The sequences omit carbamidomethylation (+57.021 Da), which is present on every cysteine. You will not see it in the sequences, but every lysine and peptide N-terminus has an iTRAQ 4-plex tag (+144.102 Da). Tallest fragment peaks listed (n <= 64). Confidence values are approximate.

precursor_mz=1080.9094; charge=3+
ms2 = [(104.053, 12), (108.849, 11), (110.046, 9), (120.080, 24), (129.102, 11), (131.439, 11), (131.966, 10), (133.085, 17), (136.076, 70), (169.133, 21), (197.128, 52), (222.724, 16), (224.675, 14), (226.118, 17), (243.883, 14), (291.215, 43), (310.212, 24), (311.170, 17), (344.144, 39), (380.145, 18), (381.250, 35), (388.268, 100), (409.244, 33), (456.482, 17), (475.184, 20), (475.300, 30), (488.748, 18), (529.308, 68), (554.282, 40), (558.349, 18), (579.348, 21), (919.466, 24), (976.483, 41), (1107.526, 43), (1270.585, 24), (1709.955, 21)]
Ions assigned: 291.215 [y1], 388.268 [y2], 475.300 [y3], 529.308 [b4], 919.466 [b7], 976.483 [b8], 1107.526 [b9], 1270.585 [b10], 169.133 [int(PV-CO)], 197.128 [int(PV)], 310.212 [int(IPV)], 381.250 [int(IGIP)], 104.053 [imm(M)], 120.080 [imm(F)], 136.076 [imm(Y)]
Ranked matches:
1) AALEFQDGMYANLGIGIPVLASNYISPK: very likely, 90%
Modified residues: only the fixed ones
Share of listed intensity explained: 61%
Cleavages seen: 8 of 27
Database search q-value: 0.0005

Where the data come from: In terms of species, the sample is from Mus musculus. The sample: material: sperm; itraq mix: Cmtm4 knockout and wild type. The protease here was trypsin. Spectra from Q Exactive.